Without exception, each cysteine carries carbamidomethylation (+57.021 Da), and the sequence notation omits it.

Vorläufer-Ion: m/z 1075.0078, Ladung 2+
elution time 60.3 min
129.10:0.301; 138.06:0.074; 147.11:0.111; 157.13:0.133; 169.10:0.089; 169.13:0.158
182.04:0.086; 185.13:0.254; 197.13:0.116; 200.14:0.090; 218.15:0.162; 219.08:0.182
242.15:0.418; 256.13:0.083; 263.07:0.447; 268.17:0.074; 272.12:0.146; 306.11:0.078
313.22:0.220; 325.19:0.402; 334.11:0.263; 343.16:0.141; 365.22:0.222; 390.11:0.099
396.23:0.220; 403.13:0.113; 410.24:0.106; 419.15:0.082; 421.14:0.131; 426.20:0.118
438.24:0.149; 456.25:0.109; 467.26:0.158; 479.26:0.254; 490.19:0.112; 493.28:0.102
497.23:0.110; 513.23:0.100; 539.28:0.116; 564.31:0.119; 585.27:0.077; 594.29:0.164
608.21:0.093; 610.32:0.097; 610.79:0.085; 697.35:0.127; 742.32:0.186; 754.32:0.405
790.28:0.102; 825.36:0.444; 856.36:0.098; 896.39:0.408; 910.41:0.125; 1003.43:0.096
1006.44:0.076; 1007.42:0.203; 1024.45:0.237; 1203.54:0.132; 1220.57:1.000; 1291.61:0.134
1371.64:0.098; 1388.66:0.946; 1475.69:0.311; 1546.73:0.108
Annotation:
147.11	y1
218.15	y2
365.22	y3
479.26	y4
594.29	y5
754.32	y6
825.36	y7
896.39	y8
1024.45	y9
1220.57	y11
610.79	y11^2
1291.61	y12
1388.66	y13
1475.69	y14
1546.73	y15
185.13	b2
242.15	b3
456.25	b5
129.10	y1-18
200.14	y2-18
1006.44	y9-18
1007.42	y9-17
1203.54	y11-17
1371.64	y13-17
438.24	b5-18
539.28	b6-64
585.27	b6-18
610.32	b7-64
697.35	b8-64
157.13	a2
169.10	int. PA
169.13	int. PV-28
197.13	int. PV
219.08	int. M(ox)A
256.13	int. ASP
263.07	int. DM(ox)
268.17	int. APV
272.12	int. GVD
306.11	int. M(ox)AS
325.19	int. PVQ
334.11	int. DM(ox)A
343.16	int. AGVD
390.11	int. CDN
396.23	int. APVQ
421.14	int. DM(ox)AS
467.26	int. PVQAA
493.28	int. PAPVQ
564.31	int. PAPVQA
ID: LAGVDM(ox)ASPAPVQAACDNFAK, near certain, 99%
Mods: oxidation on M6
Chemical formula: C91H145N25O31S2
Theoretical neutral mass: 2147.9980 Da
Error: +1.4 ppm
Intensity explained: 85%
Backbone bonds with an ion: 17 of 20
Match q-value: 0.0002
Protein: Oligopeptidase F (pepF, Q73JD6)
Position in protein: 595-615
Residues whose order the peaks leave open: L1-A2, V4-D5, P11-V12

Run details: Derived from Treponema denticola ATCC 35405. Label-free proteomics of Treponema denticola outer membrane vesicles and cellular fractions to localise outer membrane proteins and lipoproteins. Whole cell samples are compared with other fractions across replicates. The sample: strain: ATCC 35405. Cleavage enzyme: trypsin. The instrument used was Q Exactive.